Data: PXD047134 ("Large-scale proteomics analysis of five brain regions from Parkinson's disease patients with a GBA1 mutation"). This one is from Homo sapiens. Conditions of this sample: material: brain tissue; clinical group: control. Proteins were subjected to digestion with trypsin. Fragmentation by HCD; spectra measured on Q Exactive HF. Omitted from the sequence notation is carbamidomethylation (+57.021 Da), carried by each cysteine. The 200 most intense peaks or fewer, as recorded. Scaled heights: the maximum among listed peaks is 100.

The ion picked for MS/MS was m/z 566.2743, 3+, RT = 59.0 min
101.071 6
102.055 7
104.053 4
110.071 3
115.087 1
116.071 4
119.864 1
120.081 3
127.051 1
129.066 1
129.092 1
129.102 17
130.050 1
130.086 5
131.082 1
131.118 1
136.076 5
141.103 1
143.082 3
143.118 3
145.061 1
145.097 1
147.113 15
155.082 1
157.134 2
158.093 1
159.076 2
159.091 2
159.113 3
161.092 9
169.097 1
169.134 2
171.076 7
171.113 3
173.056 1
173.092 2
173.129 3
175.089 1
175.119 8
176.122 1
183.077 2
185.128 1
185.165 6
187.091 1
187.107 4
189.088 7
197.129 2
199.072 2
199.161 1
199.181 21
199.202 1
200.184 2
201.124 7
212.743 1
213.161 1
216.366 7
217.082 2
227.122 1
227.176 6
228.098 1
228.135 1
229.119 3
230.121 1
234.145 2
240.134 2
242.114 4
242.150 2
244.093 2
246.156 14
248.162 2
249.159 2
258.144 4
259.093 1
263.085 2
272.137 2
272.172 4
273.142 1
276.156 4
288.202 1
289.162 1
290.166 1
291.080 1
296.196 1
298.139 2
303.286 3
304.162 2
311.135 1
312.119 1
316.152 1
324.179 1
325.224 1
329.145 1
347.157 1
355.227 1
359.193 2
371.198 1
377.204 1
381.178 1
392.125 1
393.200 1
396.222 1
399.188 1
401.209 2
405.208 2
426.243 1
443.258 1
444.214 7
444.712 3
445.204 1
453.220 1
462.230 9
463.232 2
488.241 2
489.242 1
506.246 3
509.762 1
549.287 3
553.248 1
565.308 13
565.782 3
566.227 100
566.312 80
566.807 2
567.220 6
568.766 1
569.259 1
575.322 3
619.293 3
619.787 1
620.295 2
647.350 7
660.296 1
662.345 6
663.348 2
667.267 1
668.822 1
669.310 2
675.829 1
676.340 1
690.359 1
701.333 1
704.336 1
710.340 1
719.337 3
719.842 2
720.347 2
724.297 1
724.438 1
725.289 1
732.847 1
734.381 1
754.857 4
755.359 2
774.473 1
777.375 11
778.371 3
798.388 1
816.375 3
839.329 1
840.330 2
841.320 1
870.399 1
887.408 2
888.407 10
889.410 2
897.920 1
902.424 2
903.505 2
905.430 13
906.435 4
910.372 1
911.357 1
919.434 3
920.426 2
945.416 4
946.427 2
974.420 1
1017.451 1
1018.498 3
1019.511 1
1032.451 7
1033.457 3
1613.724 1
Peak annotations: y1 at 175.12, y2 at 304.16, y4 at 462.23, y11^2 at 619.29, y15^2 at 798.39, b2 at 189.09, y1-NH3 at 158.09, y4-NH3 at 445.20, b2-H2O at 171.08, a2 at 161.09, imm(E) at 102.06, imm(M) at 104.05, y1 M+1 at 176.12, y4 M+1 at 463.23
Peptide: TSLASLSESVEMTGER (prob. 90%)
Explained intensity: 9%; Bonds covered: 6 of 15; From protein: Ubiquitin carboxyl-terminal hydrolase 31 (USP31, Q70CQ4); Protein positions: 810-825; Taxon: Homo sapiens; Residues whose order the peaks leave open: L3-S5, L6-M12, T13-G14
Likely also present: LLQDSLGGNSK [z=2] - y1 at 147.11, b2 at 227.18, y2 at 234.15, y4 at 405.21, y7 at 662.35, y8 at 777.38, y9 at 905.43